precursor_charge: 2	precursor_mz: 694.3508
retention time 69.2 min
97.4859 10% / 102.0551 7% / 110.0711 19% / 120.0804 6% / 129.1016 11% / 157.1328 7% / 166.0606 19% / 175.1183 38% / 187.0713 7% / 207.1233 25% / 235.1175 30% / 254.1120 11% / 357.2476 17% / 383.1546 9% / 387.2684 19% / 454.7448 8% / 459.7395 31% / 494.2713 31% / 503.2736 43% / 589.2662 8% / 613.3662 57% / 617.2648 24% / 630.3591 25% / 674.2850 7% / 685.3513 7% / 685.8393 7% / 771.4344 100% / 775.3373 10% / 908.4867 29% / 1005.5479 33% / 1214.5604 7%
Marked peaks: immonium E at 102.0551, immonium H at 110.0711, y1 at 175.1183, int(GE) at 187.0713, int(PH-28) at 207.1233, int(PH) at 235.1175, b3 at 254.1120, b4 at 383.1546, y3 at 387.2684, y8^2 at 454.7448, y9-18^2 at 494.2713, y9^2 at 503.2736, a6 at 589.2662, y5 at 613.3662, b6 at 617.2648, b7 at 674.2850, precursor-18^2 at 685.3513, precursor-17^2 at 685.8393, y7 at 771.4344, b8 at 775.3373, y8 at 908.4867, y9 at 1005.5479
Candidate peptides:
#1 VN(-17.03)GEPHGTPEIVR (70%)
#2 something unlisted (30%)

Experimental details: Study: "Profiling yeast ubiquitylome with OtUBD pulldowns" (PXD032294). The specimen is from Saccharomyces cerevisiae. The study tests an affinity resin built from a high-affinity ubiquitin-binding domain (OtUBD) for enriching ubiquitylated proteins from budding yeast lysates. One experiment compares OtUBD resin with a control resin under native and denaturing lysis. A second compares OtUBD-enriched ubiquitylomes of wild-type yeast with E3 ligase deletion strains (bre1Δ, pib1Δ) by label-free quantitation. Digest: trypsin. Instrument: Q Exactive.